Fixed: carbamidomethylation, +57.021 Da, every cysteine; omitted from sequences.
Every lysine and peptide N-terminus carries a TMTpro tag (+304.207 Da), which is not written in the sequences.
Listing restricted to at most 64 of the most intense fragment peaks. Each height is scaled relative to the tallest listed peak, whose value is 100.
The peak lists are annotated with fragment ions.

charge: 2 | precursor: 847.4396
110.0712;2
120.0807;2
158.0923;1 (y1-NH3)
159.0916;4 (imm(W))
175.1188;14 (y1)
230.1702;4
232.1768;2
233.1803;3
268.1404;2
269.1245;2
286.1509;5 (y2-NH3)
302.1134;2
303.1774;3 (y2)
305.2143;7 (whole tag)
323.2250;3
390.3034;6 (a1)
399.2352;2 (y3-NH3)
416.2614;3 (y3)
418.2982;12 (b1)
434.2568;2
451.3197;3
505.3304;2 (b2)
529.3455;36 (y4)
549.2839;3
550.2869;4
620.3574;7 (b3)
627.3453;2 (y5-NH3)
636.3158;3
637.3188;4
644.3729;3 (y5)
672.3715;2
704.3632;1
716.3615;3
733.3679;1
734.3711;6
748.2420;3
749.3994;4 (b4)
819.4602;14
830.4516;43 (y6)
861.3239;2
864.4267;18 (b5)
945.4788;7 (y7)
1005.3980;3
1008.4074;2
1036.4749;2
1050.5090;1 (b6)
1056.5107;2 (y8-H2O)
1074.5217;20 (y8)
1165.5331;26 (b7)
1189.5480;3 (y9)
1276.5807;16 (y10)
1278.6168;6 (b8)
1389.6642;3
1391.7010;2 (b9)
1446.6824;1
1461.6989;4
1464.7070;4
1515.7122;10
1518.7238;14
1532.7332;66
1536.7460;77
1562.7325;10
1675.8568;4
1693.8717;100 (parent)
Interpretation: ISDEDWDIIQR (confidence 99%)
Molecular formula: C68[13C]7H117N17[15N]2O25
Calculated mass: 1692.8644 Da
Error: +0.2 ppm
Share of listed intensity explained: 57%
Backbone bonds with an ion: 10 of 10
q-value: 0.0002
Protein: Peroxisomal multifunctional enzyme type 2 (Hsd17b4, P97852)
Residues: 111-121
Organism: Rattus norvegicus
Stretches of unproven order: none

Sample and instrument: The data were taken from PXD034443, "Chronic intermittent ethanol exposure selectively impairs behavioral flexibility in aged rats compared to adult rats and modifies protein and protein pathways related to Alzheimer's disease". The sample comes from Rattus norvegicus. Recorded for this sample: material: hippocampus; time: aged (70 weeks old at start); tmt mix: ethanol gavage and water gavage rats; fraction: 16. The digest was prepared with trypsin. Note that the instrument was Q Exactive HF.